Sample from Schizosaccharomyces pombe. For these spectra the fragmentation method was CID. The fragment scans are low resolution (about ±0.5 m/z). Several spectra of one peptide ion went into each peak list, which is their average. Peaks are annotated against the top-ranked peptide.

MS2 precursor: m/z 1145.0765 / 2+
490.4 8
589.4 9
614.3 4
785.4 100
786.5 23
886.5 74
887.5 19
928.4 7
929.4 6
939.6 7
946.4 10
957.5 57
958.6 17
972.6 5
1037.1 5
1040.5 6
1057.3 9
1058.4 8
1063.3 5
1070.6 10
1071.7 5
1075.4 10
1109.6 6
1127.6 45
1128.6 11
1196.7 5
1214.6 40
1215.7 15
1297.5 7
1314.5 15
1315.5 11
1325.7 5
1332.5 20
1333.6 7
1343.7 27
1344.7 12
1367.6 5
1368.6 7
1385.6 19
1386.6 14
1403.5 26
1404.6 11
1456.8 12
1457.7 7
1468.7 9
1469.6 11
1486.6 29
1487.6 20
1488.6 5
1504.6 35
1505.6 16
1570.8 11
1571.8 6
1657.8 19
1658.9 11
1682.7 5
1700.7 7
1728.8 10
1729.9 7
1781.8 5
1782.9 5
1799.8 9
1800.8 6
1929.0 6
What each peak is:
y4: 490.4
y5: 589.4
b7-H2O: 614.3
y7: 785.4
y7 isotope: 786.5
y8: 886.5
y8 isotope: 887.5
b10-H2O: 928.4
y9-H2O: 939.6
b10: 946.4
y9: 957.5
y9 isotope: 958.6
y20++: 972.6
y21++: 1037.1
b11-H2O: 1057.3
y10: 1070.6
y10 isotope: 1071.7
b11: 1075.4
y11-H2O: 1109.6
y11: 1127.6
y11 isotope: 1128.6
y12-H2O: 1196.7
y12: 1214.6
y12 isotope: 1215.7
b14-H2O: 1314.5
y13-H2O: 1325.7
b14: 1332.5
b14 isotope: 1333.6
y13: 1343.7
y13 isotope: 1344.7
b15-H2O: 1385.6
b15-H2O isotope: 1386.6
b15: 1403.5
b15 isotope: 1404.6
y14: 1456.8
y14 isotope: 1457.7
b16-H2O: 1486.6
b16: 1504.6
b16 isotope: 1505.6
y15: 1570.8
y15 isotope: 1571.8
y16: 1657.8
y16 isotope: 1658.9
b18-H2O: 1682.7
b18: 1700.7
y17: 1728.8
y17 isotope: 1729.9
b19: 1799.8
b19 isotope: 1800.8
b20: 1929.0
Call: SEESGAASNLESGLATPVVETLK
Conf.: confident, 99%
Other contenders: n/a
Molecular formula: C96H161N25O39
Monoisotopic mass: 2288.1384 Da
Explained intensity: 89%
Bond coverage: 16 of 22
Residues the ladder does not order: S1-E2, S4-A6, P17-V18, T21-K23